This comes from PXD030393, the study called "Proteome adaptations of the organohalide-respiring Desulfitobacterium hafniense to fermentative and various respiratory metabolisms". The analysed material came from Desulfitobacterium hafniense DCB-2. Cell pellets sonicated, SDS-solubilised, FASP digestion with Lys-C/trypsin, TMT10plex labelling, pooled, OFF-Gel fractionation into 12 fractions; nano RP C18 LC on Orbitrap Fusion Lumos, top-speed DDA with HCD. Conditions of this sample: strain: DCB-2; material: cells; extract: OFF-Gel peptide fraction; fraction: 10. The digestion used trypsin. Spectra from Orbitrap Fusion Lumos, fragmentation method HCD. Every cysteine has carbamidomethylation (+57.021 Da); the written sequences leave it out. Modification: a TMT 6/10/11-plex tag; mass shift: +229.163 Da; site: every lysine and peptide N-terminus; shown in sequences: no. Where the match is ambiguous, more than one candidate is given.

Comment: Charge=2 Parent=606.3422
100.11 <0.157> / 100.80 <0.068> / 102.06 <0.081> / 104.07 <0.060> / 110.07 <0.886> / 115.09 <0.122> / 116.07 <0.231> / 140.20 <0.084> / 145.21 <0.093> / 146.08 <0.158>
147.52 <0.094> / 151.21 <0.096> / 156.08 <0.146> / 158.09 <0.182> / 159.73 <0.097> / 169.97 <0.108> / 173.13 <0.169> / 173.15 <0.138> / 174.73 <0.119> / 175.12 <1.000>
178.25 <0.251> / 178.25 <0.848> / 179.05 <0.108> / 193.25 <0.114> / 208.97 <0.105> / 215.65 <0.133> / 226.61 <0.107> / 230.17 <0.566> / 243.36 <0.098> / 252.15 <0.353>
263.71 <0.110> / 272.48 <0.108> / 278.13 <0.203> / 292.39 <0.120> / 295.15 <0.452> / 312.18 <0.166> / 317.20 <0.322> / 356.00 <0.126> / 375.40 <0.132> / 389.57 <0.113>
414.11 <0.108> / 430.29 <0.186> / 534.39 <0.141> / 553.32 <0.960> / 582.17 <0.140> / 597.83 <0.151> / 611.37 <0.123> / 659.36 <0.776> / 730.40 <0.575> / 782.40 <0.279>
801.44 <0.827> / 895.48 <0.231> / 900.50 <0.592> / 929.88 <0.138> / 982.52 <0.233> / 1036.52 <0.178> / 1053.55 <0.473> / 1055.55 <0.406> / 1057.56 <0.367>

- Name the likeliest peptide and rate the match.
  SLGGDAAVHR
Posterior probability: 99%

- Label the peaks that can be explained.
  {"immonium H": 110.07, "y1-NH3": 158.09, "y1": 175.12, "tag ion": 230.17, "y2-NH3": 295.15, "y2": 312.18, "b1": 317.20, "b2": 430.29, "y5": 553.32, "precursor-NH3 2+": 597.83, "b5": 659.36, "b6": 730.40, "y8": 782.40, "b7": 801.44, "y9": 895.48, "b8": 900.50}

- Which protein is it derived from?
  Dihydropteroate synthase (Dhaf_0151, B8FZD6), residues 62 to 71.

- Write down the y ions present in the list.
  y1, y2, y5, y8 and y9.

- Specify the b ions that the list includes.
  b1, b2, b5, b6, b7 and b8.

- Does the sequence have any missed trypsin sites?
  Missed sites: 0.